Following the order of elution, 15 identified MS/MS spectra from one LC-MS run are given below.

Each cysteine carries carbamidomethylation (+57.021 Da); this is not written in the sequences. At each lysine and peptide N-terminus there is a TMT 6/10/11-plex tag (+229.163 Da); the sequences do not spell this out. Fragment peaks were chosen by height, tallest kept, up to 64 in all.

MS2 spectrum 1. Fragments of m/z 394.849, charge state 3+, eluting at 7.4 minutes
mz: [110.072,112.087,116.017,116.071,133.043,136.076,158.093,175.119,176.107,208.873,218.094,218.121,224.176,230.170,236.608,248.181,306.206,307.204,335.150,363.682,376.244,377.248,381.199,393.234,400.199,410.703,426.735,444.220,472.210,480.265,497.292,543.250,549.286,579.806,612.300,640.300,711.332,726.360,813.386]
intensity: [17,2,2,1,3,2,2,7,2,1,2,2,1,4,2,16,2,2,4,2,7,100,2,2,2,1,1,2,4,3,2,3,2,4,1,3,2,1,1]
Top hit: YSCAHCR [0.99]
Annotated peaks: immonium H at 110.072, y1 at 175.119, cleaved tag at 230.170, y3 at 472.210, y2 at 335.150, b2 at 480.265, immonium C(cam) at 133.043, b3 at 640.300, y4 at 543.250, b1 at 393.234, y3++ at 236.608, immonium R-NH3 at 112.087, immonium Y at 136.076, b4 at 711.332, y1-NH3 at 158.093, a3 at 612.300

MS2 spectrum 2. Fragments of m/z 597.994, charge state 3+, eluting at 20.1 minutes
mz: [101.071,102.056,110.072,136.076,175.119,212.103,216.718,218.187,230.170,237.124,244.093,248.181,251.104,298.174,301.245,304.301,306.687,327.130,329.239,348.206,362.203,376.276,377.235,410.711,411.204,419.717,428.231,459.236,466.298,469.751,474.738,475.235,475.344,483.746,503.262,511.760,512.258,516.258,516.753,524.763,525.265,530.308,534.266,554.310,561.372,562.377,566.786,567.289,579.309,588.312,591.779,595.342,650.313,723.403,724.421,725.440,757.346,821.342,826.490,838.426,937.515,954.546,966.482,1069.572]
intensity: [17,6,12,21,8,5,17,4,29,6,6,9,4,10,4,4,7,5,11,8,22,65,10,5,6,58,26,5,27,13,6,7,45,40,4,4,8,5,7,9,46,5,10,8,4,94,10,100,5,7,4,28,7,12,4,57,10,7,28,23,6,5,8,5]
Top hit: VHEQDQTYSVK [0.99]
From protein: Paternally-expressed gene 3 protein (Peg3, A0A8I5Y6D0)
Annotated peaks: y3 at 562.377, y1 at 376.276, b5++ at 419.717, y4 at 725.440, b7-H2O++ at 525.265, y2 at 475.344, b6++ at 483.746, cleaved tag at 230.170, y5 at 826.490, b3 at 595.342, b2 at 466.298, b5 at 838.426, b4++ at 362.203, immonium Y at 136.076, immonium Q at 101.071, b4 at 723.403, immonium H at 110.072, b1 at 329.239, b3++ at 298.174, b7++ at 534.266, b6 at 966.482, b6-NH3++ at 475.235, b9-H2O++ at 650.313, b6-H2O++ at 474.738, y6-NH3 at 937.515, b5-NH3++ at 411.204, immonium E at 102.056, int. QD at 244.093, y6 at 954.546, y7 at 1069.572, b5-H2O++ at 410.711, a1 at 301.245, int. YS at 251.104

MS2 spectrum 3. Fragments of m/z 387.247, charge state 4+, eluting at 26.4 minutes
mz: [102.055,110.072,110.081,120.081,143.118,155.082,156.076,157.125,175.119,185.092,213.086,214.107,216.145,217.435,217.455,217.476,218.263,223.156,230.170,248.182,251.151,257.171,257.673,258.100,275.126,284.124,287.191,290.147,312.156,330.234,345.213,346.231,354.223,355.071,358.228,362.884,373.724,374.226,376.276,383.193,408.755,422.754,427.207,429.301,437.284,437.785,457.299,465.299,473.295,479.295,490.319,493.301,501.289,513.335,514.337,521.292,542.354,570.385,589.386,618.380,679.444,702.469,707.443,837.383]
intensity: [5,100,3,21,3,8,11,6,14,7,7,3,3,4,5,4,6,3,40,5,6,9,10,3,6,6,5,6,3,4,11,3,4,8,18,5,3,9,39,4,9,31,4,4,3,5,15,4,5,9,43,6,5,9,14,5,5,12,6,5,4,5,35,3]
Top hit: GAVLHHLVNK [0.99]
From protein: Chromosome alignment-maintaining phosphoprotein 1 (Champ1, A6IWF8)
Annotated peaks: immonium H at 110.072, y2 at 490.319, cleaved tag at 230.170, y1 at 376.276, b5 at 707.443, b6++ at 422.754, b2 at 358.228, b3 at 457.299, b4 at 570.385, b5-H2O++ at 345.213, b7++ at 479.295, int. HH at 275.126, int. LH at 251.151, y3 at 589.386, y2-NH3 at 473.295, b1 at 287.191, y4 at 702.469, a2 at 330.234, a5 at 679.444, b5++ at 354.223, a3 at 429.301, int. LH-CO at 223.156

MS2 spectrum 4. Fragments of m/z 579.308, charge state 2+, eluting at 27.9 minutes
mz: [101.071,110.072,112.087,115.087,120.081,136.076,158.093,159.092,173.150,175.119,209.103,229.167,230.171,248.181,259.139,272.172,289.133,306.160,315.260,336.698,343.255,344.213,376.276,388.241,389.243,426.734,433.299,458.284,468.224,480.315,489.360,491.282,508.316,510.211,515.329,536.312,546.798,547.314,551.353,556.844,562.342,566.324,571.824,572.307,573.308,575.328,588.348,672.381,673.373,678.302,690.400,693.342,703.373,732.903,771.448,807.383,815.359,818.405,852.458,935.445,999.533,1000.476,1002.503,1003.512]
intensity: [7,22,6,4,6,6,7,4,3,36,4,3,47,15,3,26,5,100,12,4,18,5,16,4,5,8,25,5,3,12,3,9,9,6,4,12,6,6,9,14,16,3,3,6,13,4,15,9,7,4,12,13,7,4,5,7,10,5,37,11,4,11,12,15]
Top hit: IHAWDMR [0.95]
From protein: Thimet oligopeptidase (Thop1, P24155)
Annotated peaks: y2 at 306.160, cleaved tag at 230.171, b5 at 852.458, y1 at 175.119, immonium H at 110.072, b1 at 343.255, a1 at 315.260, b2 at 480.315, y6 at 815.359, b3 at 551.353, b5++ at 426.734, y1-NH3 at 158.093, int. HAWD at 510.211, immonium R-NH3 at 112.087, y2-NH3 at 289.133, immonium W at 159.092, y5 at 678.302
Probable co-eluting peptide: NFSDNQLQEGK (3+), giving y1 at 376.276, y2 at 433.299, b2 at 491.282, y3 at 562.342, y4 at 690.400, b4 at 693.342, b5 at 807.383, b6 at 935.445

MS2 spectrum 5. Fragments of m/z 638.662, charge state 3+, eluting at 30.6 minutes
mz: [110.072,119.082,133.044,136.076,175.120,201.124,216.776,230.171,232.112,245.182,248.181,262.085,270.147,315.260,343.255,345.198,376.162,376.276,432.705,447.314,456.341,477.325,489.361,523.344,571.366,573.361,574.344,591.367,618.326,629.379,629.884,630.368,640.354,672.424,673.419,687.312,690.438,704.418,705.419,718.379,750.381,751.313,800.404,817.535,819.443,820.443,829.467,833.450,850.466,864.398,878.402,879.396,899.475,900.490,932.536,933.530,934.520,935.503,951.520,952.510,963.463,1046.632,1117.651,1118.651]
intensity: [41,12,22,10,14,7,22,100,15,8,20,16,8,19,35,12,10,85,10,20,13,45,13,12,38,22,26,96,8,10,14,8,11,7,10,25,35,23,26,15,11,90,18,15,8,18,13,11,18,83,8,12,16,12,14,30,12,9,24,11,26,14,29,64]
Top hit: M(ox)DGSDIVTCVNTK [0.99]
Annotated peaks: cleaved tag at 230.171, y3 at 591.367, b5 at 751.313, y1 at 376.276, b6 at 864.398, y2 at 477.325, y4 at 690.438, y3-NH3 at 574.344, b7 at 963.463, b5-CH4SO at 687.312, y6 at 951.520, y3-H2O at 573.361, immonium C(cam) at 133.044, b6-CH4SO at 800.404, y5 at 850.466, y4-H2O at 672.424

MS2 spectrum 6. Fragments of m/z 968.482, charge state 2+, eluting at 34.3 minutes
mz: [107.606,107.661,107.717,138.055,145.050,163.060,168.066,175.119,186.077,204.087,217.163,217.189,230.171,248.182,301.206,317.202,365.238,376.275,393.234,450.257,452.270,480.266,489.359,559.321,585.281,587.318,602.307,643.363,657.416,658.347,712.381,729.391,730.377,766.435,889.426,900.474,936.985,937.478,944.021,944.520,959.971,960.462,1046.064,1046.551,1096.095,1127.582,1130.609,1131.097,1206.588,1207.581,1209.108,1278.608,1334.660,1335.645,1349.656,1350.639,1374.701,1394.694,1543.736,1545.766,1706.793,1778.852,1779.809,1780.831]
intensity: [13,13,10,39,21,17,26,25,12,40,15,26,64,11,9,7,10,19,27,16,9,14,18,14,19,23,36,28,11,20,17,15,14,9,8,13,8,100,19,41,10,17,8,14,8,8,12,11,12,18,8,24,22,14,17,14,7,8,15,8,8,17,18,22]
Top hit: YGHAACFGLQPGCLR [0.99]
From protein: Thimet oligopeptidase (Thop1, P24155)
Annotated peaks: cleaved tag at 230.171, y5 at 602.307, b1 at 393.234, y1 at 175.119, y11 at 1278.608, b3 at 587.318, b10 at 1334.660, b4 at 658.347, y5-NH3 at 585.281, y10 at 1207.581, y12 at 1349.656, b2 at 450.257, b5 at 729.391, y14 at 1543.736, a3 at 559.321, y6 at 730.377, y8 at 900.474, b9 at 1206.588, prec-NH3++ at 959.971, a1 at 365.238, b6 at 889.426

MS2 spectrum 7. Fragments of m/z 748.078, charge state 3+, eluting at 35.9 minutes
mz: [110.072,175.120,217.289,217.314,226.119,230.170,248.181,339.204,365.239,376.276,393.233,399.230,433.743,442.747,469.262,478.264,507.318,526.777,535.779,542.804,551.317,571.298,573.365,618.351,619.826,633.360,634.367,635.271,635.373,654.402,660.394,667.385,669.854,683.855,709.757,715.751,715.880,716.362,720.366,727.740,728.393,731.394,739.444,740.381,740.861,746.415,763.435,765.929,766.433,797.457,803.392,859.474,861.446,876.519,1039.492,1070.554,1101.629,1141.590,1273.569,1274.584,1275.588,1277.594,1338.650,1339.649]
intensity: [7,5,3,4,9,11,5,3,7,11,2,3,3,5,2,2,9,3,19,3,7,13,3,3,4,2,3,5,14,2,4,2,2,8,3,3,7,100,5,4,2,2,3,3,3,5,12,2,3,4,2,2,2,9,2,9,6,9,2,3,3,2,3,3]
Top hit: LMVSHSADAPQIQQMK [0.99]
From protein: Spectrin alpha chain, erythrocytic 1 (Spta1, D4A678)
Annotated peaks: b8++ at 535.779, y3 at 635.373, b9++ at 571.298, y4 at 763.435, y1 at 376.276, cleaved tag at 230.170, y2 at 507.318, int. PQ at 226.119, b8 at 1070.554, y5 at 876.519, b9 at 1141.590, b11++ at 683.855, immonium H at 110.072, y7++ at 551.317, y7 at 1101.629, b6++ at 442.747, y4-NH3 at 746.415, b10++ at 619.826, b4 at 660.394, b5 at 797.457, b3 at 573.365, int. PQI at 339.204, b5++ at 399.230, y7-NH3++ at 542.804, b8-H2O++ at 526.777, y3-NH3 at 618.351, b6-H2O++ at 433.743, b7-H2O++ at 469.262, b7++ at 478.264, b12-H2O++ at 731.394

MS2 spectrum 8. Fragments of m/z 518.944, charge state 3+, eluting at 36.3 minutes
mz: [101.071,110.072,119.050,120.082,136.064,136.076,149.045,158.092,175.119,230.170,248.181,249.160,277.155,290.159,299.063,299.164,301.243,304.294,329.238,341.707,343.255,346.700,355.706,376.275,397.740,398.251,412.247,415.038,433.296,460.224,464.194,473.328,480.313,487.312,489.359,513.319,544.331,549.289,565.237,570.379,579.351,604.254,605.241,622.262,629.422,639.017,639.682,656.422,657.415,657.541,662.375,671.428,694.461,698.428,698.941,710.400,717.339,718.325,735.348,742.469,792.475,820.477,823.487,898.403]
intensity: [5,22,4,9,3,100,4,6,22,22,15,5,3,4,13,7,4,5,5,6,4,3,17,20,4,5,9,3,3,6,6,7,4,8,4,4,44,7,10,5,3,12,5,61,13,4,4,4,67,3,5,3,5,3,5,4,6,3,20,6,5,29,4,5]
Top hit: VASGLYLGTCER [0.99]
From protein: Heparan sulfate proteoglycan 2 (Hspg2, F1LTJ5)
Annotated peaks: immonium Y at 136.076, b5 at 657.415, y5 at 622.262, b4 at 544.331, b6 at 820.477, y1 at 175.119, cleaved tag at 230.170, y6 at 735.348, a5 at 629.422, y5-H2O at 604.254, y4 at 565.237, b3 at 487.312, y6-H2O at 717.339, y1-NH3 at 158.092, y3 at 464.194, int. LY-CO at 249.160, y7 at 898.403, b1 at 329.238, y5-NH3 at 605.241, a1 at 301.243, y6-NH3 at 718.325, int. LY at 277.155

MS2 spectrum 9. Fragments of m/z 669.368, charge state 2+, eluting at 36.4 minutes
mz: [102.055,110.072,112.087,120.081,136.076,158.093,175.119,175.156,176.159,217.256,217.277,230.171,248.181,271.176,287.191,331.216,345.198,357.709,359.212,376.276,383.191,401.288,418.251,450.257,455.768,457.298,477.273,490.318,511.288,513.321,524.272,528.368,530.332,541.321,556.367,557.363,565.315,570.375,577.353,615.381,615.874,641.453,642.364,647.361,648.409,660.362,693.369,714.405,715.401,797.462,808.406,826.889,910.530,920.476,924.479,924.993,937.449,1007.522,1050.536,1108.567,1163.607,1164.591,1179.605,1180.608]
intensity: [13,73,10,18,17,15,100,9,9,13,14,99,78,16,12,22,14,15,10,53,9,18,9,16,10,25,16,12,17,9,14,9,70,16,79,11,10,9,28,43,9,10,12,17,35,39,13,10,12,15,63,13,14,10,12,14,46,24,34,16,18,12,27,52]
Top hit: TSFQDELIR [0.99]
Annotated peaks: y1 at 175.119, cleaved tag at 230.171, y4 at 530.332, b5 at 808.406, b6 at 937.449, prec-H2O++ at 660.362, b7 at 1050.536, y8 at 1007.522, b1 at 331.216, immonium F at 120.081, b8 at 1163.607, y3 at 401.288, y2-NH3 at 271.176, y1-NH3 at 158.093, immonium E at 102.055, b4 at 693.369, immonium R-NH3 at 112.087, b3 at 565.315, y7 at 920.476, b2 at 418.251

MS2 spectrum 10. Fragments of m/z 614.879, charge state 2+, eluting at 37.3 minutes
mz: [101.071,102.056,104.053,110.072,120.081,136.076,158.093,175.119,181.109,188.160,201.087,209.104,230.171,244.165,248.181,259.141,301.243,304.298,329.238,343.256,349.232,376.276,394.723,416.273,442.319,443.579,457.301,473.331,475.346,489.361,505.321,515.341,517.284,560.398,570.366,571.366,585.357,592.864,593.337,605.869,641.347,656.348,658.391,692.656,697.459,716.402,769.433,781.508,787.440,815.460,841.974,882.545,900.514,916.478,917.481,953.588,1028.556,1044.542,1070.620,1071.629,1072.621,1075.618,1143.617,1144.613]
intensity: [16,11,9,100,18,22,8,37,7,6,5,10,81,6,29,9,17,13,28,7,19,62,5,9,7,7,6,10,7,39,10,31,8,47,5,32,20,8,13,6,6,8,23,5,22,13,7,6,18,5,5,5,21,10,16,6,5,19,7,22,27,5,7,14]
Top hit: VLEPLTATR [0.99]
Annotated peaks: cleaved tag at 230.171, y1 at 175.119, b3 at 571.366, b1 at 329.238, y6 at 658.391, y8 at 900.514, y7 at 787.440, a1 at 301.243, immonium E at 102.056, y2-NH3 at 259.141, y1-NH3 at 158.093, y7-H2O at 769.433, b2 at 442.319, prec-H2O++ at 605.869, b5 at 781.508, b7 at 953.588, b6 at 882.545

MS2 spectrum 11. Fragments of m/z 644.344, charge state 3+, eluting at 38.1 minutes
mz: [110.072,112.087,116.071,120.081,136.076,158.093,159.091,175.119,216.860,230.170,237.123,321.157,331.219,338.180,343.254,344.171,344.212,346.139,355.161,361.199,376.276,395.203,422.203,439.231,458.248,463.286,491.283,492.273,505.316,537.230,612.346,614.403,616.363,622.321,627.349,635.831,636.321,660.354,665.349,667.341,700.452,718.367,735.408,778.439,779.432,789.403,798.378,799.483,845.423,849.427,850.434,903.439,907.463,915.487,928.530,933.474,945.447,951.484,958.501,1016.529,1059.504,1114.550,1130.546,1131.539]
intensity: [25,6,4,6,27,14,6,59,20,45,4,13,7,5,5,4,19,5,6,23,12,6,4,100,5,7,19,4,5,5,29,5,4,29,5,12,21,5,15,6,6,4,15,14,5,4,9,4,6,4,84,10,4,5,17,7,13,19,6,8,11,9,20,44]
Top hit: DFPEANLHLCEK [0.90]
From protein: Lipid droplet-associated hydrolase (Ldah, Q5HZX7)
Annotated peaks: cleaved tag at 230.170, immonium H at 110.072, y3 at 665.349, y4 at 778.439, y1 at 376.276, b6 at 903.439, b7 at 1016.529, immonium F at 120.081, y2 at 505.316, y5++ at 458.248, y5 at 915.487, b4 at 718.367, b5 at 789.403, b2 at 492.273
Probable co-eluting peptide: NFMIDTYR (2+), giving y1 at 175.119, y2 at 338.180, y3 at 439.231, b2 at 491.283, b3 at 622.321, y5 at 667.341, b4 at 735.408, y6 at 798.378, b5 at 850.434, y7 at 945.447, b6 at 951.484, b7 at 1114.550

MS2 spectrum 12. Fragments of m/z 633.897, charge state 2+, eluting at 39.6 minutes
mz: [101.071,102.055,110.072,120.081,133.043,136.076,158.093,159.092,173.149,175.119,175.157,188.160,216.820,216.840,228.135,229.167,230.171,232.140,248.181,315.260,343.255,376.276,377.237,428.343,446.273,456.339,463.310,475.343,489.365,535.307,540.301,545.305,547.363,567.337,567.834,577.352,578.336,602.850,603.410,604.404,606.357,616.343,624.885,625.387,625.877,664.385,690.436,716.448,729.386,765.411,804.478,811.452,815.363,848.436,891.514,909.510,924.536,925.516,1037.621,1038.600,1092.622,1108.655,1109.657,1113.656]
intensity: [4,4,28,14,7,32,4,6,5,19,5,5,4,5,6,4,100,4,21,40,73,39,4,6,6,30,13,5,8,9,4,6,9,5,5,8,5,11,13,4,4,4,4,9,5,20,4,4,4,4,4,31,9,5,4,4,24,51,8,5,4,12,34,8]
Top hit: LIFSNSK [0.99]
Annotated peaks: cleaved tag at 230.171, b1 at 343.255, a1 at 315.260, y1 at 376.276, y5 at 811.452, b2 at 456.339, y6 at 924.536, y4 at 664.385, immonium F at 120.081, y2 at 463.310, b3 at 603.410, prec-NH3++ at 625.387, y3 at 577.352, a2 at 428.343, b6 at 891.514, prec-H2O++ at 624.885, b5 at 804.478, b4 at 690.436

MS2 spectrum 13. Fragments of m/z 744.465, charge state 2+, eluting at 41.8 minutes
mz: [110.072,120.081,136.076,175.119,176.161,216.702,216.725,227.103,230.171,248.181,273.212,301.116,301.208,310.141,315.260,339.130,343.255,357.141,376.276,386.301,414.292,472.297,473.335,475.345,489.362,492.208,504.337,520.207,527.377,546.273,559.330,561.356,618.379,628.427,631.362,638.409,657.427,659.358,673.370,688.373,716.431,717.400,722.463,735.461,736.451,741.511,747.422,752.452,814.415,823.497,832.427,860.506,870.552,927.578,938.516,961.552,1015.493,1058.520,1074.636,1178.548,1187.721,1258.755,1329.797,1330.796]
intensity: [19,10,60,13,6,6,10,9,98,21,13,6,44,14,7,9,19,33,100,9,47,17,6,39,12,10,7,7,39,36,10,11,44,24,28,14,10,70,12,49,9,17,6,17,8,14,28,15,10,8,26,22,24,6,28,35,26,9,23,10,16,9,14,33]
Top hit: ALLTLEGGQK [0.99]
From protein: FAM20 C-terminal domain-containing protein (Fam20b, A6ID16)
Annotated peaks: y1 at 376.276, cleaved tag at 230.171, b2 at 414.292, y4 at 618.379, b1 at 301.208, b3 at 527.377, y7 at 961.552, y5 at 747.422, b6 at 870.552, b4 at 628.427, y8 at 1074.636, y6 at 860.506, prec-H2O++ at 735.461, y9 at 1187.721, b5 at 741.511, a1 at 273.212, y3 at 561.356, a2 at 386.301, y2 at 504.337, b7 at 927.578

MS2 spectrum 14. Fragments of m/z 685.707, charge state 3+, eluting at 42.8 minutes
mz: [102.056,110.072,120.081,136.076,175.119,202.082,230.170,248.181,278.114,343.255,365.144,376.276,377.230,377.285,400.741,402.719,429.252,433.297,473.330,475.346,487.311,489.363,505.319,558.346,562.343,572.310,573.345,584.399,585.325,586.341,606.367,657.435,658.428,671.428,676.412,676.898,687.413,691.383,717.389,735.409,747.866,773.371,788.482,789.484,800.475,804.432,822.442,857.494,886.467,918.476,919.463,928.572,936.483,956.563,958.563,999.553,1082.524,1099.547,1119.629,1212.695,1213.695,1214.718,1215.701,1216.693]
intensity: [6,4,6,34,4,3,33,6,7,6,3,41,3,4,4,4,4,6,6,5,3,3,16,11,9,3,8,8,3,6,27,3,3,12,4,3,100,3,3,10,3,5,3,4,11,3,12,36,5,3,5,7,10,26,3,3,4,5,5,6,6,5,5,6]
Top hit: LTNLEGVYNSETEK [0.99]
From protein: Unconventional myosin-Va (Myo5a, Q9QYF3)
Annotated peaks: y1 at 376.276, b6 at 857.494, immonium Y at 136.076, cleaved tag at 230.170, y3 at 606.367, b7 at 956.563, y2 at 505.319, y5 at 822.442, b4 at 671.428, b5 at 800.475, b3 at 558.346, y4 at 735.409, y6 at 936.483, a7 at 928.572, int. YN at 278.114, immonium E at 102.056, b1 at 343.255, y7 at 1099.547, y6-NH3 at 919.463, b8 at 1119.629, y7-NH3 at 1082.524, y5-H2O++ at 402.719, int. NS at 202.082, y5-H2O at 804.432, y6-H2O at 918.476, y2-H2O at 487.311, int. YNS at 365.144
Probable co-eluting peptide: GWDQGLLGM(ox)CEGEK (3+), giving y3 at 562.343, y4 at 691.383, b6 at 886.467, b7 at 999.553

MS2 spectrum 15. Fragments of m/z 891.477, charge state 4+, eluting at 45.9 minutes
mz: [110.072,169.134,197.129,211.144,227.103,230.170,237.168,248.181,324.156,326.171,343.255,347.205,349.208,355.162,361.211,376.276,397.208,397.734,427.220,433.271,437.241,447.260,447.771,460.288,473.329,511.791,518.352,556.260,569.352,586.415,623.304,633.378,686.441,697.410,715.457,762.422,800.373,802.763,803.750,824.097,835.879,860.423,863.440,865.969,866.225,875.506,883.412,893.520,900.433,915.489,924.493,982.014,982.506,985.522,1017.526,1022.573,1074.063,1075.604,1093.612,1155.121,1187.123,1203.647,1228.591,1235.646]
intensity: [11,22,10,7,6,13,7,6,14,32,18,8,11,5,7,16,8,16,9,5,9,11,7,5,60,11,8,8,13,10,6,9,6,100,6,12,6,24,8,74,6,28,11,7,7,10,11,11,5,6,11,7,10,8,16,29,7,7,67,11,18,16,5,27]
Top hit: LPEQPVEAPPEIADSSM(ox)TRPQESLELPK [0.99]
Annotated peaks: b4 at 697.410, y20+++ at 824.097, b8 at 1093.612, y2 at 473.329, int. PVE at 326.171, b7 at 1022.573, y20++ at 1235.646, int. PV-CO at 169.134, y19++ at 1187.123, b1 at 343.255, y16++ at 1017.526, y20-CH4SO++ at 1203.647, y1 at 376.276, int. PPE at 324.156, cleaved tag at 230.170, b3 at 569.352, y14++ at 924.493, y19-CH4SO++ at 1155.121, int. PV at 197.129, y3 at 586.415, int. PPEI at 437.241, int. PVEA at 397.208, y16-CH4SO++ at 985.522, y15++ at 982.014, int. LP at 211.144, b8-H2O at 1075.604, y17++ at 1074.063, y2++ at 237.168, int. PE at 227.103, int. PPEIAD at 623.304, y4 at 715.457, y14-H2O++ at 915.489, int. PEQ at 355.162

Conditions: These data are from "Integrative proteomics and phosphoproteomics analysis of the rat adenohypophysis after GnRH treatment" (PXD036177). The sample analysed here came from Rattus norvegicus. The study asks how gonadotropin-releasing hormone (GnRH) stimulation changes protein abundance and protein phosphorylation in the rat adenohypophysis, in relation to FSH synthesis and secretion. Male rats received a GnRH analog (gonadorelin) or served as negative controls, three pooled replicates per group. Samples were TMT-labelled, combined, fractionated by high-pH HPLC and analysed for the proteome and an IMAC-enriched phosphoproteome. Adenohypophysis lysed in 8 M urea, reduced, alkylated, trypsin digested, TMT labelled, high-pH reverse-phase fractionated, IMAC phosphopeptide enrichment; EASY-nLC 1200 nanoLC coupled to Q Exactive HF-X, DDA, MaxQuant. Conditions of this sample: material: adenohypophysis; multiplexed conditions: negative control and GnRH (gonadorelin) treated. Digestion protease: trypsin. The data were collected using HCD fragmentation.